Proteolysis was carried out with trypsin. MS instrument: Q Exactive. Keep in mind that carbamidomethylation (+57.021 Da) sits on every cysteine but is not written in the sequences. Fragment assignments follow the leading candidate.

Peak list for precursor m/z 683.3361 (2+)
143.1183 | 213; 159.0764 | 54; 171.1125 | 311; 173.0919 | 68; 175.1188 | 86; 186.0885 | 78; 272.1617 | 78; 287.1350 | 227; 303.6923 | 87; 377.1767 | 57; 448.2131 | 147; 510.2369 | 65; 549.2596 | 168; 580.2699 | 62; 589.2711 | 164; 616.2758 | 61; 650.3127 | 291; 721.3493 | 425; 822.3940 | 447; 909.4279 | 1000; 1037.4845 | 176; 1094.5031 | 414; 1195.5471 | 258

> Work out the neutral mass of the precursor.
In daltons, 1364.658, from (m/z − 1.00728) × 2.

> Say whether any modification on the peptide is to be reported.
Modifications to report: none.

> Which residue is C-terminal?
Arginine, i.e. R.

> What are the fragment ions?
175.1188 y1 +R, 377.1767 y3 +SD, 448.2131 y4 +A, 549.2596 y5 +T, 650.3127 y6 +T, 721.3493 y7 +A, 822.3940 y8 +T, 909.4279 y9 +S, 1037.4845 y10 +Q, 1094.5031 y11 +G, 1195.5471 y12 +T, 171.1125 b2 +VA, 272.1617 b3 +T, 510.2369 y10-H2O²⁺, 589.2711 y12-H2O²⁺, 143.1183 a2, 159.0764 internal TG, 173.0919 internal AT, 186.0885 internal GQ, 287.1350 internal TGQ

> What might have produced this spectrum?
VATGQSTATTASDR (99%)

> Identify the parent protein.
Lysyl tRNA synthetase-like protein (RAM_37470, A0A9R0P438), residues 64 to 77.

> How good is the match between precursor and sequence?
Error +3.3 ppm vs. calculated m/z 683.3339.